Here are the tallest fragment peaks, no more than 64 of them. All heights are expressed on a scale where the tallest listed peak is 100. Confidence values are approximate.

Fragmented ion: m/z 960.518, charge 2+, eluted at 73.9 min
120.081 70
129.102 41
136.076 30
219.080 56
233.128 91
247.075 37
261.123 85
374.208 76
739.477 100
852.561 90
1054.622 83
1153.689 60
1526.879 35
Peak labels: y6+ (739.477), y7+ +I (852.561), y9+ +SD (1054.622), y10+ +V (1153.689), y13+ +PYL (1526.879), b2+ +DM (247.075), a2+ (219.080), internal PY-CO (233.128), internal PY (261.123), internal PYL (374.208), imm. F (120.081), imm. Y (136.076)
Top hit: DMFPYLVSDIPIQLLR [strong]
Modified residues: none; Formula: C90H142N20O24S; Explained intensity: 95%; Bonds covered: 6 of 15; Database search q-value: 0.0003; Organism: Mus musculus; Measured neutral mass: 1919.021 Da

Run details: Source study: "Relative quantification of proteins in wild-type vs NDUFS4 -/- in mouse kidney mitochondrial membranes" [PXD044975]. The sample was sourced from Mus musculus. Conditions of this sample: material: kidney mitochondrial membranes; genotype: wild type; health: healthy; time: age 4-5 weeks. The peptides result from digestion with trypsin. Fragmentation was carried out by HCD, with Q Exactive HF as the instrument.